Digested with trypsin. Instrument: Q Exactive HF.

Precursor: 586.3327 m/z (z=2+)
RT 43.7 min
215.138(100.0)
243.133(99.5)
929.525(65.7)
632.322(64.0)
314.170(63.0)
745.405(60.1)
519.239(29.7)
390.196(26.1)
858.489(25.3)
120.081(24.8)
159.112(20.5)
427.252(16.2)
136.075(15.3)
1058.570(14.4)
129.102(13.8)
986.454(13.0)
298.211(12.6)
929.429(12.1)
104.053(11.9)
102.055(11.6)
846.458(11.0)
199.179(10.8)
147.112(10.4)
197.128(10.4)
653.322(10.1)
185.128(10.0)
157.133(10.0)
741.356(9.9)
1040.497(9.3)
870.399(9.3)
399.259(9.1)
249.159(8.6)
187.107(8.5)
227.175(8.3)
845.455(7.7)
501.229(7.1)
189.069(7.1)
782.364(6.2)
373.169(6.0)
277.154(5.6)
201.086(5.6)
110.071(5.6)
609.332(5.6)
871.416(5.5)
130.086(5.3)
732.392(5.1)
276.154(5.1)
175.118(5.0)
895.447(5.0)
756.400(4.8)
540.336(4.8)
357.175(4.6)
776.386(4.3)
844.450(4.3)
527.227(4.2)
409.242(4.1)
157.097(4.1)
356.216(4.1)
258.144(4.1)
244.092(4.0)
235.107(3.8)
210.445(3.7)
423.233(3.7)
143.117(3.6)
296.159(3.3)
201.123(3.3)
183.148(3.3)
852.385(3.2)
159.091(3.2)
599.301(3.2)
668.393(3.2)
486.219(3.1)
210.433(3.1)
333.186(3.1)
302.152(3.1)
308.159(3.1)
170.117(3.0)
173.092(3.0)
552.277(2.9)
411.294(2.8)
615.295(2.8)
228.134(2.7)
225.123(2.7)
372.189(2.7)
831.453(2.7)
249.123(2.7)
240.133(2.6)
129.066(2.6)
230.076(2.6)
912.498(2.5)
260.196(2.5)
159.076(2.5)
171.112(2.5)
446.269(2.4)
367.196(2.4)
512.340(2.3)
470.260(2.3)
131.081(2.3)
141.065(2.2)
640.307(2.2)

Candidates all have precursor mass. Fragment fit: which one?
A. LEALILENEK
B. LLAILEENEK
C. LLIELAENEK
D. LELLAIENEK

It's A: LEALILENEK. Matched b and y ions by option: 13 for A, 8 for B, 6 for C and 10 for D.

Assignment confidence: 0.99
Annotation:
* 102.055 = imm E
* 129.102 = y1-H2O+
* 130.086 = y1-NH3+
* 147.112 = y1+
* 157.133 = internal AL-CO
* 173.092 = internal EA-CO
* 185.128 = internal AL
* 199.179 = internal LI-CO
* 201.086 = internal EA
* 215.138 = a2+
* 225.123 = b2-H2O+
* 227.175 = internal LI
* 243.133 = b2+
* 244.092 = internal EN
* 258.144 = y2-H2O+
* 276.154 = y2+
* 296.159 = b3-H2O+
* 298.211 = internal ALI
* 314.170 = b3+
* 356.216 = internal ILE
* 357.175 = internal LEN
* 372.189 = y3-H2O+
* 373.169 = y3-NH3+
* 390.196 = y3+
* 399.259 = a4+
* 409.242 = b4-H2O+
* 411.294 = internal ALIL
* 427.252 = b4+
* 470.260 = internal ILEN
* 486.219 = internal LENE
* 501.229 = y4-H2O+
* 512.340 = a5+
* 519.239 = y4+
* 540.336 = b5+
* 615.295 = y5-NH3+
* 632.322 = y5+
* 745.405 = y6+
* 858.489 = y7+
* 912.498 = y8-NH3+
* 929.525 = y8+
* 1058.570 = y9+